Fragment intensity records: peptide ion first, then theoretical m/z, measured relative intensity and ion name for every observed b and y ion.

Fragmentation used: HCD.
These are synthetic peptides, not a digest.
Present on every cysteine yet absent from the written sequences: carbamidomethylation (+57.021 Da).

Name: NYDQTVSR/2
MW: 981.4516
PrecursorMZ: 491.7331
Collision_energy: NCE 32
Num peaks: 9
175.119 90 y1
262.151 110 y2
278.114 120 b2
361.219 120 y3
393.140 40 b3
462.267 270 y4
590.326 500 y5
705.353 999 y6
868.416 90 y7

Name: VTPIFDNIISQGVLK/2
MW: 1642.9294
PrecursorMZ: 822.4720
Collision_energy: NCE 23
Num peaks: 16
147.113 20 y1
201.123 30 b2
260.197 10 y2
411.260 10 b4
558.329 20 b5
631.377 40 y6
722.414 999 y13++
744.461 40 y7
772.938 40 y14++
857.545 10 y8
900.483 10 b8
971.588 30 y9
1013.567 10 b9
1086.615 40 y10
1233.684 80 y11
1443.821 40 y13

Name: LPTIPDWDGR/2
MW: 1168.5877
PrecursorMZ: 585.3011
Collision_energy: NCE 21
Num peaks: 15
211.144 80 b2
232.140 140 y2
312.192 170 b3
373.167 110 y6++
425.276 340 b4
429.709 10 y7++
528.759 519 y9++
533.247 40 y4
637.356 20 b6
648.274 10 y5
745.326 999 y6
858.410 60 y7
938.462 100 b8
959.458 160 y8
1056.511 20 y9

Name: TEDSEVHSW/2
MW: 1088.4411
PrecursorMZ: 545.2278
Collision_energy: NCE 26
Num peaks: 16
205.097 30 y1
231.098 569 b2
292.129 60 y2
346.124 110 b3
429.188 150 y3
433.157 20 b4
494.704 20 y8++
528.257 100 y4
562.199 20 b5
657.299 60 y5
661.268 10 b6
744.331 190 y6
798.326 30 b7
859.358 999 y7
885.358 20 b8
988.401 90 y8

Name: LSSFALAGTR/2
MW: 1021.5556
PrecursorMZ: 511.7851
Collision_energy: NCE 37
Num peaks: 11
175.119 180 y1
201.123 210 b2
276.167 30 y2
333.188 260 y3
404.225 619 y4
506.261 20 b5
517.309 759 y5
588.346 999 y6
735.415 440 y7
822.447 969 y8
909.479 749 y9

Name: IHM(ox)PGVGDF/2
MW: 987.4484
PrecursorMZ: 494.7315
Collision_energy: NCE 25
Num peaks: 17
166.086 999 y1
251.150 90 b2
276.634 50 b5++
281.113 260 y2
326.168 60 b6++
338.135 140 y3
354.679 30 b7++
398.186 340 b3
412.192 270 b8++
437.203 30 y4
552.260 110 b5
591.277 100 y6
651.328 480 b6
708.350 230 b7
738.313 20 y7
823.377 569 b8
875.372 20 y8

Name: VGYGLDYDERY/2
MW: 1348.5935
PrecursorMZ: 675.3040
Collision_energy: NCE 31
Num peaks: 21
157.097 110 b2
182.081 10 y1
320.160 80 b3
338.182 110 y2
377.182 190 b4
467.225 539 y3
487.217 30 y7++
490.266 30 b5
515.727 20 y8++
582.252 220 y4
584.767 10 b10++
597.259 130 y9++
605.293 30 b6
625.770 20 y10++
745.315 509 y5
860.342 949 y6
973.426 350 y7
1012.426 20 b9
1030.448 999 y8
1193.511 160 y9
1250.532 420 y10

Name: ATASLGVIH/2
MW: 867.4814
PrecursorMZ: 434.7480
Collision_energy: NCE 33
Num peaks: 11
156.077 999 y1
173.092 390 b2
269.161 619 y2
269.671 20 y5++
331.161 30 b4
368.229 60 y3
425.251 430 y4
538.335 180 y5
625.367 330 y6
696.404 270 y7
797.452 20 y8

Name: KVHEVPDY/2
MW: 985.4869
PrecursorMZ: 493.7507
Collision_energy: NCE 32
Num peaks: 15
182.081 509 y1
228.171 30 b2
247.640 30 b4++
297.108 220 y2
297.174 60 b5++
345.700 80 b6++
365.230 150 b3
394.161 999 y3
403.214 150 b7++
493.229 150 y4
494.272 310 b4
593.341 749 b5
690.393 20 b6
759.331 10 y6
805.420 250 b7

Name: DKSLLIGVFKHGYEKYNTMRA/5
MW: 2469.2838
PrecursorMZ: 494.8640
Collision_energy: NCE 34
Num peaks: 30
244.129 133 b2
246.156 20 y2
279.168 10 b5++
331.161 82 b3
377.197 61 y3
442.226 122 y7++
444.245 449 b4
457.215 112 y11+++
478.244 143 y4
499.914 61 y12+++
506.748 41 y8++
548.937 265 y13+++
557.329 500 b5
581.959 133 y14+++
588.279 31 y9++
592.287 316 y5
600.966 999 y15+++
616.790 214 y10++
638.661 163 y16+++
685.320 530 y11++
727.435 20 b7
749.367 112 y12++
755.350 265 y6
822.901 153 y13++
872.435 10 y14++
883.445 61 y7
900.946 61 y15++
1012.488 20 y8
1175.551 10 y9
1232.573 10 y10

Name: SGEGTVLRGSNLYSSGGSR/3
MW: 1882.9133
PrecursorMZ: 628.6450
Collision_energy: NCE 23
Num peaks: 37
145.061 160 b2
274.103 220 b3
275.633 50 y6++
319.172 30 y3
331.125 60 b4
357.164 100 y7++
376.194 170 y4
400.717 30 b8++
413.706 30 y8++
432.173 70 b5
463.226 290 y5
470.728 30 y9++
529.765 200 b11++
531.241 50 b6
542.755 10 y11++
550.258 999 y6
586.307 519 b12++
620.805 180 y12++
644.325 30 b7
667.839 230 b13++
677.347 509 y13++
711.355 70 b14++
713.321 709 y7
726.881 500 y14++
754.871 10 b15++
777.405 320 y15++
800.426 40 b8
805.916 999 y16++
826.405 80 y8
870.437 210 y17++
898.948 90 y18++
940.448 40 y9
944.480 40 b10
1058.522 110 b11
1084.502 30 y11
1171.607 160 b12
1334.670 20 b13